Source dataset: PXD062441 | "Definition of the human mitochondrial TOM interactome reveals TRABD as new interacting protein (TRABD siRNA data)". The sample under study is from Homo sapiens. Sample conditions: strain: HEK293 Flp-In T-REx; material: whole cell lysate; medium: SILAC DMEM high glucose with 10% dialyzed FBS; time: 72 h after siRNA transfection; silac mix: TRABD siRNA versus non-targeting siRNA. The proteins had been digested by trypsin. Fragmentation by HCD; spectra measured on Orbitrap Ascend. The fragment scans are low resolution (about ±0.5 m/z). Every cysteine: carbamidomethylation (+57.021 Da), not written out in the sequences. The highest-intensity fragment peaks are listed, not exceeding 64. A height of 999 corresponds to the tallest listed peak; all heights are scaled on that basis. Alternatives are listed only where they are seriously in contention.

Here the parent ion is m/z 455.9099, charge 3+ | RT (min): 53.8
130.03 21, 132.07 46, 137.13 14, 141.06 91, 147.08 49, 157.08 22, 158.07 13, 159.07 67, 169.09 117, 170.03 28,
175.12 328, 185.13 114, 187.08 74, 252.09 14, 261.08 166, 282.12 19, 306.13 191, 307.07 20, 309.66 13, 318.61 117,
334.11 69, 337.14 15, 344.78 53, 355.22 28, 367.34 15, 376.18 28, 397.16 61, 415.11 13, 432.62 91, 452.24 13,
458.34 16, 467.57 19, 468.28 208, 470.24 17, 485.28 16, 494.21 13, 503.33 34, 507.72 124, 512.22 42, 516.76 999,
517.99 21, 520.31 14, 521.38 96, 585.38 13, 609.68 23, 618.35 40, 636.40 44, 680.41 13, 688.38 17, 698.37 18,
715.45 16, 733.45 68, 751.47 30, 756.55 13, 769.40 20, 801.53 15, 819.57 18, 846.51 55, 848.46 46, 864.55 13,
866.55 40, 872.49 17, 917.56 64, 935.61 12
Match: FWPAIDDGLR(+10.01)R(+10.01) - 0.99
PTMs: a heavy SILAC label on R10 and a heavy SILAC label on R11
Theoretical neutral mass: 1364.7104 Da
Precursor mass error: -1.9 ppm
Explained intensity: 60%
Species: Homo sapiens
Measured neutral mass: 1364.708 Da
Residues the ladder does not order: F1-W2, G8-R10
Fragment assignments:
130.03 21 <?>, 132.07 46 <?>, 137.13 14 <?>, 141.06 91 <?>, 147.08 49 <?>, 157.08 22 <?>, 158.07 13 <?>, 159.07 67 <imm W>, 169.09 117 <?>, 170.03 28 <?>,
175.12 328 <?>, 185.13 114 <y1>, 187.08 74 <?>, 252.09 14 <?>, 261.08 166 <y4 2+>, 282.12 19 <?>, 306.13 191 <a2>, 307.07 20 <?>, 309.66 13 <?>, 318.61 117 <y5 2+>,
334.11 69 <b2>, 337.14 15 <?>, 344.78 53 <?>, 355.22 28 <?>, 367.34 15 <?>, 376.18 28 <y6 2+>, 397.16 61 <?>, 415.11 13 <?>, 432.62 91 <y7 2+>, 452.24 13 <?>,
458.34 16 <?>, 467.57 19 <?>, 468.28 208 <y8 2+>, 470.24 17 <?>, 485.28 16 <?>, 494.21 13 <?>, 503.33 34 <y4-H2O>, 507.72 124 <?>, 512.22 42 <?>, 516.76 999 <y9 2+>,
517.99 21 <?>, 520.31 14 <?>, 521.38 96 <y4>, 585.38 13 <?>, 609.68 23 <?>, 618.35 40 <y5-H2O>, 636.40 44 <y5>, 680.41 13 <?>, 688.38 17 <?>, 698.37 18 <?>,
715.45 16 <?>, 733.45 68 <y6-H2O>, 751.47 30 <y6>, 756.55 13 <?>, 769.40 20 <?>, 801.53 15 <?>, 819.57 18 <?>, 846.51 55 <y7-H2O>, 848.46 46 <?>, 864.55 13 <?>,
866.55 40 <?>, 872.49 17 <?>, 917.56 64 <y8-H2O>, 935.61 12 <?>